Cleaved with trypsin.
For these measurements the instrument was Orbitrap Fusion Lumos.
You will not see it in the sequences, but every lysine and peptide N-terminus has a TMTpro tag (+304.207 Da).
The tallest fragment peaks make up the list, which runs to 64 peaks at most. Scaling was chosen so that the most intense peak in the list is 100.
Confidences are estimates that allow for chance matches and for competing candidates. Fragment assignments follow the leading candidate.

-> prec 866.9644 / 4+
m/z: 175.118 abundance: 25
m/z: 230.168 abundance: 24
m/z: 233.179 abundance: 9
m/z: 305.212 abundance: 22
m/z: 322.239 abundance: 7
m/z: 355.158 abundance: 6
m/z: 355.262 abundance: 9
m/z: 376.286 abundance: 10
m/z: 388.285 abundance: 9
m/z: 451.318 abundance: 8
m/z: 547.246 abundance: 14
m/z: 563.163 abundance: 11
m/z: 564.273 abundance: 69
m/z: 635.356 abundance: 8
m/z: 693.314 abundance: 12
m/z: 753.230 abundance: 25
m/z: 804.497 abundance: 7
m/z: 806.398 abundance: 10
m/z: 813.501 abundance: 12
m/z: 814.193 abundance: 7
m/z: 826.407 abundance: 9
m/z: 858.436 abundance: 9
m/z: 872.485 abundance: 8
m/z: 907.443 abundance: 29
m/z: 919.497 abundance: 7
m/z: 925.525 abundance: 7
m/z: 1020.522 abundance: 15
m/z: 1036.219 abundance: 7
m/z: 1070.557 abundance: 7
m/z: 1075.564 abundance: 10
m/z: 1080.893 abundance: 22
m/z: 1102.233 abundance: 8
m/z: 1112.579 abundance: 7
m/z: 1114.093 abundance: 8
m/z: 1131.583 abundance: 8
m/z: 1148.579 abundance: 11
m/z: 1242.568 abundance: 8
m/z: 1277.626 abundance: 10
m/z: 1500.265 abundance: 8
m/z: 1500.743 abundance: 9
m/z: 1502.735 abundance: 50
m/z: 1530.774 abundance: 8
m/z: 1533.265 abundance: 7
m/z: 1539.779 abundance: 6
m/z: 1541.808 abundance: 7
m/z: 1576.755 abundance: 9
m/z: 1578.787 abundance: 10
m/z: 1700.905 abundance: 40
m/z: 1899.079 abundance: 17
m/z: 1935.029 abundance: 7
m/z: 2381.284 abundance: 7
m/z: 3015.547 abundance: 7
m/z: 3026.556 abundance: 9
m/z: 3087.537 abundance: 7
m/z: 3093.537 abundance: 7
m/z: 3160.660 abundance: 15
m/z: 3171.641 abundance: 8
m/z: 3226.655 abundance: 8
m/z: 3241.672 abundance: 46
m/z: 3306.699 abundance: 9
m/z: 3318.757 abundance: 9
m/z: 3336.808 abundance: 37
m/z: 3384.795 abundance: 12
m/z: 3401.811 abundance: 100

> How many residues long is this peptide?
Residues: 20.

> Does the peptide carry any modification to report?
Yep: oxidation on M2 and oxidation on M7.

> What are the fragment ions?
y1 +R 175.118 | y4 +PYE 564.273 | y5 +E 693.314 | y6 +L 806.398 | y7 +T 907.443 | y8 +L 1020.522 | y9 +Q 1148.579 | y10 +E 1277.626 | y12 +PQ 1502.735 | y13 +K 1935.029 | b5^2+ 635.356 | b7 +NM(ox) 1530.774 | y4-17 547.246 | b8-64 1899.079 | b12-64 2381.284 | int(PQE) 355.158 | whole tag 305.212

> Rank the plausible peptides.
KM(ox)QQENM(ox)KPQEQLTLEPYER
ID confidence: firm, 99%
Lower-ranked matches: nothing close

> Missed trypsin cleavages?
Yes; the enzyme missed 1, after K1.